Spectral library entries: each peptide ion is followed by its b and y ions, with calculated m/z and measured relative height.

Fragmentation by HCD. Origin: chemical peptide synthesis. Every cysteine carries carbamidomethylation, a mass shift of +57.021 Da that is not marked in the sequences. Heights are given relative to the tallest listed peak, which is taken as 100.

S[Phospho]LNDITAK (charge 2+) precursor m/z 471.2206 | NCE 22
ion 661.3515: 100.0 [y(6)]
ion 547.3086: 36.0 [y(5)]
ion 147.1128: 28.0 [y(1)]
ion 319.1976: 19.0 [y(3)]
ion 432.2816: 15.0 [y(4)]
ion 774.4356: 9.0 [y(7)]
ion 218.1499: 8.0 [y(2)]
ion 281.0897: 8.0 [b(2)]
ion 331.1794: 4.0 [y(6)^2]

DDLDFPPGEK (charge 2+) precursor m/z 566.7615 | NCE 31
ion 527.2824: 100.0 [y(5)]
ion 674.3508: 47.0 [y(6)]
ion 789.3777: 45.0 [y(7)]
ion 231.0612: 28.0 [b(2)]
ion 430.2296: 21.0 [y(4)]
ion 459.1722: 15.0 [b(4)]
ion 902.4618: 12.0 [y(8)]
ion 344.1452: 11.0 [b(3)]
ion 147.1128: 5.0 [y(1)]
ion 333.1768: 5.0 [y(3)]
ion 337.6790: 3.0 [y(6)^2]
ion 606.2406: 2.0 [b(5)]

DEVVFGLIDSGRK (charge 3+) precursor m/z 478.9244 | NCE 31
ion 245.0768: 100.0 [b(2)]
ion 496.7798: 85.0 [y(9)^2]
ion 562.2944: 54.0 [y(5)]
ion 675.3784: 52.0 [y(6)]
ion 546.3140: 48.0 [y(10)^2]
ion 845.4839: 45.0 [y(8)]
ion 423.2456: 38.0 [y(8)^2]
ion 447.2674: 30.0 [y(4)]
ion 992.5524: 26.0 [y(9)]
ion 595.8482: 25.0 [y(11)^2]
ion 344.1452: 22.0 [b(3)]
ion 338.1928: 9.0 [y(6)^2]
ion 394.7349: 9.0 [y(7)^2]
ion 147.1128: 8.0 [y(1)]
ion 788.4625: 8.0 [y(7)]
ion 360.2354: 4.0 [y(3)]
ion 873.4716: 4.0 [b(8)]
ion 224.1373: 3.0 [y(4)^2]
ion 281.6508: 2.0 [y(5)^2]
ion 443.2137: 2.0 [b(4)]
ion 647.3035: 2.0 [b(6)]
ion 660.3695: 1.0 [y(12)^2]
ion 760.3876: 1.0 [b(7)]

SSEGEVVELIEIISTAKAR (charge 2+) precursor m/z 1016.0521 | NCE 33
ion 988.5786: 100.0 [y(9)]
ion 1343.7893: 84.0 [y(12)]
ion 1101.6626: 80.0 [y(10)]
ion 1442.8577: 64.0 [y(13)]
ion 1214.7467: 60.0 [y(11)]
ion 746.4519: 45.0 [y(7)]
ion 633.3679: 44.0 [y(6)]
ion 490.1780: 37.0 [b(5)]
ion 859.5359: 35.0 [y(8)]
ion 589.2464: 32.0 [b(6)]
ion 688.3148: 17.0 [b(7)]
ion 817.3574: 16.0 [b(8)]
ion 930.4415: 15.0 [b(9)]
ion 175.1190: 11.0 [y(1)]
ion 1043.5255: 11.0 [b(10)]
ion 771.4667: 9.0 [y(14)^2]
ion 246.1561: 8.0 [y(2)]
ion 374.2510: 8.0 [y(3)]
ion 864.4987: 8.0 [y(16)^2]
ion 1172.5681: 8.0 [b(11)]
ion 546.3358: 7.0 [y(5)]
ion 721.9325: 5.0 [y(13)^2]
ion 304.1139: 3.0 [b(3)]
ion 361.1354: 3.0 [b(4)]
ion 445.2881: 3.0 [y(4)]
ion 551.3350: 3.0 [y(10)^2]
ion 929.0200: 3.0 [y(17)^2]

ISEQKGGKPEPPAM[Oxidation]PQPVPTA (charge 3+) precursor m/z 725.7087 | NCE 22
ion 944.4853: 100.0 [b(18)^2]
ion 288.1554: 91.9 [y(3)]
ion 782.3954: 12.6 [b(15)^2]
ion 894.9511: 10.3 [b(17)^2]
ion 387.2238: 3.4 [y(4)]
ion 612.3351: 3.4 [y(6)]
ion 191.1026: 2.3 [y(2)]
ion 576.3064: 2.3 [b(11)^2]

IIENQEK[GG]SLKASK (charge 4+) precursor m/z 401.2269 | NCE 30
ion 305.1819: 100.0 [y(3)]
ion 688.3624: 89.0 [y(11)^2]
ion 623.8411: 81.0 [y(10)^2]
ion 633.3930: 71.0 [y(6)]
ion 438.2691: 70.0 [y(7)^2]
ion 234.1448: 68.0 [y(2)]
ion 227.1754: 56.0 [b(2)]
ion 147.1128: 47.0 [y(1)]
ion 502.7904: 46.0 [y(8)^2]
ion 433.2769: 43.0 [y(4)]
ion 317.2001: 40.0 [y(6)^2]
ion 566.8196: 26.0 [y(9)^2]
ion 356.2180: 20.0 [b(3)]
ion 1004.5735: 20.0 [y(8)]
ion 875.5309: 14.0 [y(7)]
ion 598.3195: 13.0 [b(5)]

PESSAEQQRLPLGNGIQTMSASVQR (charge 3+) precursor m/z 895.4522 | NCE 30
ion 1007.4938: 100.0 [y(9)]
ion 1229.6270: 68.4 [y(23)^2]
ion 879.4353: 66.7 [y(8)]
ion 227.1026: 64.9 [b(2)]
ion 647.3471: 50.9 [y(6)]
ion 778.3876: 40.4 [y(7)]
ion 1177.5994: 36.8 [y(11)]
ion 1126.5487: 31.6 [b(10)]
ion 782.8893: 29.8 [b(15)^2]
ion 314.1347: 28.1 [b(3)]
ion 563.7780: 22.8 [b(10)^2]
ion 1042.5551: 22.8 [y(19)^2]
ion 1107.0764: 21.1 [y(20)^2]
ion 507.2360: 17.5 [b(9)^2]
ion 560.3151: 17.5 [y(5)]
ion 779.9039: 17.5 [y(15)^2]
ion 1098.5393: 17.5 [b(21)^2]
ion 1142.5950: 17.5 [y(21)^2]
ion 1294.1483: 17.5 [y(24)^2]
ion 1013.4647: 15.8 [b(9)]
ion 1186.1110: 15.8 [y(22)^2]
ion 1348.6638: 15.8 [y(13)]
ion 489.2780: 14.0 [y(4)]
ion 914.4965: 14.0 [y(17)^2]
ion 175.1190: 12.3 [y(1)]
ion 978.5258: 12.3 [y(18)^2]
ion 1120.5779: 12.3 [y(10)]
ion 1336.6855: 12.3 [b(12)]
ion 601.2464: 10.5 [b(6)]
ion 612.3044: 10.5 [b(11)^2]
ion 668.8464: 10.5 [b(12)^2]
ion 754.3786: 10.5 [b(14)^2]
ion 472.2038: 8.8 [b(5)]
ion 903.4607: 8.8 [b(17)^2]
ion 1291.6423: 8.8 [y(12)]
ion 303.1775: 7.0 [y(2)]
ion 402.2459: 7.0 [y(3)]
ion 697.3572: 7.0 [b(13)^2]
ion 1393.7070: 7.0 [b(13)]
ion 401.1667: 5.3 [b(4)]
ion 729.3050: 5.3 [b(7)]
ion 1558.8007: 5.3 [y(15)]
ion 953.9845: 3.5 [b(18)^2]
ion 674.8355: 1.8 [y(13)^2]
ion 1461.7478: 1.8 [y(14)]

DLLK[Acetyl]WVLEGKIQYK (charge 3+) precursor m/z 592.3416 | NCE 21
ion 773.9532: 100.0 [y(12)^2]
ion 717.4112: 70.0 [y(11)^2]
ion 632.3585: 50.0 [y(10)^2]
ion 229.1183: 23.0 [b(2)]
ion 342.2024: 9.0 [b(3)]
ion 512.3079: 8.0 [b(4)]
ion 539.3188: 8.0 [y(9)^2]
ion 433.2425: 5.0 [y(7)^2]
ion 489.7846: 5.0 [y(8)^2]
ion 978.5618: 2.0 [y(8)]
ion 368.7213: 1.0 [y(6)^2]
ion 736.4352: 1.0 [y(6)]